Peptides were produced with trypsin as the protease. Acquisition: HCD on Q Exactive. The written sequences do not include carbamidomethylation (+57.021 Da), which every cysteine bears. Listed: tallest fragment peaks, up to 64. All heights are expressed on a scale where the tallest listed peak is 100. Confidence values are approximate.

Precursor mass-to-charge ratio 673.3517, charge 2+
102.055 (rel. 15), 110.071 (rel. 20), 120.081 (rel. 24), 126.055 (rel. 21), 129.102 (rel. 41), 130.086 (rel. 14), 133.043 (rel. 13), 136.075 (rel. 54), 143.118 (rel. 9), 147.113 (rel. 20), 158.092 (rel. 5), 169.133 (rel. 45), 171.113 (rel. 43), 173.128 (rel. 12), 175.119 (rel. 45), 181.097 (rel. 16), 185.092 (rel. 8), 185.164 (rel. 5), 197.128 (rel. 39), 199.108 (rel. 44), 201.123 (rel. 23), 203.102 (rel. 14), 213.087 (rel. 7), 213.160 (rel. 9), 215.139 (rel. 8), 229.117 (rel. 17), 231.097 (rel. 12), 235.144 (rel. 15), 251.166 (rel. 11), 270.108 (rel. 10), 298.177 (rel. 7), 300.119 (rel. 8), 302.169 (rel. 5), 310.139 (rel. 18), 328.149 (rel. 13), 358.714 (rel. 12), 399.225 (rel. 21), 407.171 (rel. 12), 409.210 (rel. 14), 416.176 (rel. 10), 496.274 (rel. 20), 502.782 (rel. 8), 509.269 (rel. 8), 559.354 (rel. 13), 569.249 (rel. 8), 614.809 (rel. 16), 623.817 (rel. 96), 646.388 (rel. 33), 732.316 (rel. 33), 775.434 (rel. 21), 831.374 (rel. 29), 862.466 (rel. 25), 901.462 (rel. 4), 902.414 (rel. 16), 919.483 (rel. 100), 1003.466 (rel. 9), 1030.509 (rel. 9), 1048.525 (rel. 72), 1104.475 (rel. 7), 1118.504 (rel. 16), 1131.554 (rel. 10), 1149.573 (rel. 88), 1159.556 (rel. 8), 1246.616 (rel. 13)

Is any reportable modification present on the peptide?
No, none.

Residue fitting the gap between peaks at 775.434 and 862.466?
The gap equals 87.032 and corresponds to serine (S), which has a residue mass of 87.032.

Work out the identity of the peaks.
102.055 imm. E
158.092 y1-NH3
169.133 a2
171.113 internal PT-CO
173.128 internal SL-CO
175.119 y1
181.097 internal PT-H2O
197.128 b2
199.108 internal PT
201.123 internal SL
203.102 internal TE-CO
213.087 internal TE-H2O
231.097 internal TE
298.177 b3
310.139 internal PTE-H2O
328.149 internal PTE
409.210 b4-H2O
559.354 y5
614.809 y12-H2O(2+)
623.817 y12(2+)
646.388 y6
775.434 y7
862.466 y8
919.483 y9
1030.509 y10-H2O
1048.525 y10
1131.554 y11-H2O
1149.573 y11
1246.616 y12

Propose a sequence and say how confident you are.
VPTEGSESSLALR, probability 0.99

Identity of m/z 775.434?
For m/z 775.434, the assignment is y7: the last 7 residues (ESSLALR), charge 1+.

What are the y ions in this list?
y1, y5, y6, y7, y8, y9, y10, y11 and y12.

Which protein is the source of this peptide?
Scavenger receptor cysteine-rich domain-containing protein DMBT1 (DMBT1, Q9UGM3, Homo sapiens), residues 223 to 235.